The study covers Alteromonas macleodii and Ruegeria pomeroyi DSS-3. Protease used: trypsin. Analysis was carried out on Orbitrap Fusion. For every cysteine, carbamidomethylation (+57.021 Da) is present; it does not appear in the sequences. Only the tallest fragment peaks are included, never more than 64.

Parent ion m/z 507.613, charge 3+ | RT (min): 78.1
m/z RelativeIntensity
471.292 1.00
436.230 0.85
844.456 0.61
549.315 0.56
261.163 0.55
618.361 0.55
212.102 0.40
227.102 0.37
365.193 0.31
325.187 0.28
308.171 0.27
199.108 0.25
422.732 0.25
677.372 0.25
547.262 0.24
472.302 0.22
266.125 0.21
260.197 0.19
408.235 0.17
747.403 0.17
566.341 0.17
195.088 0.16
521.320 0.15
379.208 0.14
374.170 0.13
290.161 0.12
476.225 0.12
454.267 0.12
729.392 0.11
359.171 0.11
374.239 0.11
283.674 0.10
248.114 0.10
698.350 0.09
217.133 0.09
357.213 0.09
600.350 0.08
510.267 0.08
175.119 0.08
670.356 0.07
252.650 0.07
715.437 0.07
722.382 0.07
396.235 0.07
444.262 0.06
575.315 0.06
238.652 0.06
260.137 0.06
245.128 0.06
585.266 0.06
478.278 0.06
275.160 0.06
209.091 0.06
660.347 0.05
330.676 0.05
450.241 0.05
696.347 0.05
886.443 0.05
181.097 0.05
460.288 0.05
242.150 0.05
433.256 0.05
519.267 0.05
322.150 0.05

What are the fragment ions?
- y4, 471.292
- b5, 436.230
- y7, 844.456
- b6, 549.315
- y5, 618.361
- internal-PN, 212.102
- internal-PE, 227.102
- b4, 365.193
- internal-PNL, 325.187
- b3, 308.171
- internal-PE-CO, 199.108
- y7++, 422.732
- b7, 677.372
- internal-HGA, 266.125
- y2, 260.197
- a5, 408.235
- y6, 747.403
- internal-HG, 195.088
- a6, 521.320
- internal-HGAL, 379.208
- internal-PEF, 374.170
- b3-H2O, 290.161
- y4-NH3, 454.267
- y6-H2O, 729.392
- internal-FPN, 359.171
- y3, 374.239
- internal-PEFPNL, 698.350
- internal-FP-CO, 217.133
- y3-NH3, 357.213
- internal-FP, 245.128
- internal-PEFPN, 585.266
- b6++, 275.160
- internal-PE-H2O, 209.091
- b7-NH3, 660.347
- b7-NH3++, 330.676
- b9-NH3, 886.443
- internal-LQ, 242.150

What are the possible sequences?
AVHGALQPEFPNLK
Confidence in the match: 99%

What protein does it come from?
AAA+ ATPase domain-containing protein (SPO2680, Q5LQ16, Ruegeria pomeroyi), residues 97 to 110.